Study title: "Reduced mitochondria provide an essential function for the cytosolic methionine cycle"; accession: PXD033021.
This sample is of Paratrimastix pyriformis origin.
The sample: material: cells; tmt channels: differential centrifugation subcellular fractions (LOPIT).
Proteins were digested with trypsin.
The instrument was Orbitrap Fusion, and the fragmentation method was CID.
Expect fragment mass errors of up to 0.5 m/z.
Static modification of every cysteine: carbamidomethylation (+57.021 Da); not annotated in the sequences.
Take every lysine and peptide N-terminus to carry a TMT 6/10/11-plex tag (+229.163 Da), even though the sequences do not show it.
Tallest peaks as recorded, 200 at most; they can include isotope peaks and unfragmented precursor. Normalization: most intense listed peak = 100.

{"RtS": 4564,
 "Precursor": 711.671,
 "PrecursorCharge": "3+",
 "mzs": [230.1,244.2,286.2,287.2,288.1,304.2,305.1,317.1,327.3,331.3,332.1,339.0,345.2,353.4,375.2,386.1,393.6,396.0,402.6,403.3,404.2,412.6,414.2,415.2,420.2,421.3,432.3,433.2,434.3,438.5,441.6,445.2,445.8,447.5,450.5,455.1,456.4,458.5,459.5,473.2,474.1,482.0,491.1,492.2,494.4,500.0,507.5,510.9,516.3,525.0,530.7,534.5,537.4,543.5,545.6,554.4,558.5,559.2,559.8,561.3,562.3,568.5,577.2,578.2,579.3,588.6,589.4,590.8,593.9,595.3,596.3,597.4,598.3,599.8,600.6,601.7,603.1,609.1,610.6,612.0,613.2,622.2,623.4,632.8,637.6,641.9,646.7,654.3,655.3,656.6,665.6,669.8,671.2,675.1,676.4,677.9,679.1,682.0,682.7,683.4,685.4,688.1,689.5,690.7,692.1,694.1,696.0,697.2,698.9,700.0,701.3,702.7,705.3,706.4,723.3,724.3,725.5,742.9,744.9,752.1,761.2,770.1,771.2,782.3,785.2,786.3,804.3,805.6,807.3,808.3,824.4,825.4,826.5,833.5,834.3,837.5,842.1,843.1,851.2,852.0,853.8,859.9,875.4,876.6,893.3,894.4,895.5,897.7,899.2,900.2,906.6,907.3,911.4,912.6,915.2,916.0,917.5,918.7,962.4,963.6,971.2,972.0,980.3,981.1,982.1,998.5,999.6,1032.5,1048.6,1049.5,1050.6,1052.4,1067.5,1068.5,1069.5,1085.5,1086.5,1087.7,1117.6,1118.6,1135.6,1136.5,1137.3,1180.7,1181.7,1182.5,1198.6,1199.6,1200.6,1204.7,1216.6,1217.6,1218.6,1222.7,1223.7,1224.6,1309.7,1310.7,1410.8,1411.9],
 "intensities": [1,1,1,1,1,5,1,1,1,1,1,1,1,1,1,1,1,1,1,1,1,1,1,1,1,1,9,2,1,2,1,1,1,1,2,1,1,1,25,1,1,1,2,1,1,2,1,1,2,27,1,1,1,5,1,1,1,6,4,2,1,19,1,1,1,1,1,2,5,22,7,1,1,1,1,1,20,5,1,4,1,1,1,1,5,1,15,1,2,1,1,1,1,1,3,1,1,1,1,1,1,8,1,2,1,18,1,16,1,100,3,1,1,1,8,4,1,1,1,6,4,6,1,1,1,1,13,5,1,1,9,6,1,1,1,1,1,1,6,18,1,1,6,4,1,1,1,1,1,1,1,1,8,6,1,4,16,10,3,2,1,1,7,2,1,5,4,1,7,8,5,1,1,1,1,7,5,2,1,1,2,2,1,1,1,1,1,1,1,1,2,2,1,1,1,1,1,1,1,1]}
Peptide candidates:
#1 TTEDQLMSSSTQYQER, probability 0.99
PTMs: only the fixed ones | Formula: C84[13C]4H142N23[15N]O35S | Monoisotopic mass: 2131.9895 Da | Explained intensity: 42% | Backbone bonds with an ion: 10 of 15 | Protein match: Plant auxin-responsive GH3 (PAPYR_1798, A0ABQ8UVT7) | Location: 454-469 | Species: Paratrimastix pyriformis | Precursor neutral mass: 2131.991 Da
Ions assigned:
y2	304.2
y4	595.3
y5	723.3
y6	824.4
y7	911.4
y8	998.5
y9	1085.5
y10++	609.1
b4	676.4
b5	804.3
b6	917.5
b6++	459.5
b7	1048.6
b7++	525.0
b8	1135.6
b8++	568.5
b9++	612.0
b12++	770.1
b8-H2O++	559.2
b9-H2O++	603.1
y3 or b2	432.3
y4 iso1	596.3
y5 iso1	724.3
y6 iso1	825.4
b6 iso1	918.7
y8 iso1	999.6
y9 iso1	1086.5
b8 iso1	1136.5